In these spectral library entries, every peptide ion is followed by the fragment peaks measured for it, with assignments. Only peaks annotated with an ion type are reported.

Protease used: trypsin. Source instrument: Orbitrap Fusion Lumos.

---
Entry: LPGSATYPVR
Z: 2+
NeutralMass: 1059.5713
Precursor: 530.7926
mz: [947.493,850.440,793.419,635.350,929.482,706.386,155.081,534.303,183.149,371.240,242.114,775.408,136.075,175.119,211.144,313.149,832.426,354.212,197.129,127.086,224.103,414.200,169.133,521.790]
rel: [100,84,28,24,23,16,11,11,10,10,8,8,6,6,5,5,4,4,4,2,2,2,2,2]
assignment: ["y(9)","y(8)","y(7)","y(5)","y(9)-H2O","y(6)","PG internal","y(4)","a(2)","y(3)","PGS internal","y(7)-H2O","imm. Y","y(1)","b(2)","PGSA internal","y(8)-H2O","y(3)-NH3","PV internal","PG-CO internal","PGS-H2O internal","PGSAT internal","PV-CO internal","p-H2O++"]
Confidence: near certain

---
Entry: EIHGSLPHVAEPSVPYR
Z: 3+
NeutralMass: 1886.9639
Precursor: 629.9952
mz: [718.386,918.465,871.441,110.071,853.431,1017.536,847.428,619.319,1251.644,418.205,843.448,1645.839,637.330,215.139,1508.780,175.119,435.235,235.119,734.383,380.190,1041.550,1170.589,362.182,1154.596,512.270,576.797,476.754,395.203,334.188,716.369,359.694,197.129,485.757,207.122]
rel: [100,84,41,41,34,32,29,27,17,15,15,15,13,12,11,10,10,9,8,8,7,7,6,6,6,6,6,5,5,4,4,4,4,4]
assignment: ["y(6)","y(8)","b(8)","imm. H","b(8)-H2O","y(9)","y(7)","b(6)-H2O","y(11)","y(3)-NH3","a(8)","y(15)","b(6)","a(2)","y(14)","y(1)","y(3)","PH internal","b(7)","b(3)","b(10)","b(11)","b(3)-H2O","y(10)","b(10)-H2O++","b(11)-H2O++","b(9)-H2O++","IHGS internal","PHV internal","b(7)-H2O","y(6)++","VP internal","b(9)++","PH-CO internal"]
Confidence: near certain